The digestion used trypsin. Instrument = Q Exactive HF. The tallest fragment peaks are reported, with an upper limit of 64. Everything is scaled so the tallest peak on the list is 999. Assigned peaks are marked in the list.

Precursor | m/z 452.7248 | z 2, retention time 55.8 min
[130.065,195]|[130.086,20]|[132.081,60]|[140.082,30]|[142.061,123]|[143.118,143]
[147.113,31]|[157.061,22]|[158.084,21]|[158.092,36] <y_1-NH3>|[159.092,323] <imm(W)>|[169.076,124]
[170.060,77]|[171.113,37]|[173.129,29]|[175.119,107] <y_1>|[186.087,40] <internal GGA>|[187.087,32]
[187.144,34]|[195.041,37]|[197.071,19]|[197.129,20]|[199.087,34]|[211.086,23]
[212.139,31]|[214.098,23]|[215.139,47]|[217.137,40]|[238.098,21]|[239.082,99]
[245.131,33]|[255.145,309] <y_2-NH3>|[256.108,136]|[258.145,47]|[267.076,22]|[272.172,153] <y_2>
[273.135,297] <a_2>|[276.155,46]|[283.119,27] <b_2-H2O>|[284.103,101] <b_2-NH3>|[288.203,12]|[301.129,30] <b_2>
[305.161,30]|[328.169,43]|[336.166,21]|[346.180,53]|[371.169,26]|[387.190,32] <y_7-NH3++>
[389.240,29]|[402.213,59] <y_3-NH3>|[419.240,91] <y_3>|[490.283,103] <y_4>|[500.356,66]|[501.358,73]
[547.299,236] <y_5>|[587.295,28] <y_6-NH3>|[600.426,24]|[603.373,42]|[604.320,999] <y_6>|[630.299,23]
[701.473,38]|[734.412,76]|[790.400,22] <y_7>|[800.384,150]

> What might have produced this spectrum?
NWGGAFPR
Certainty: 99%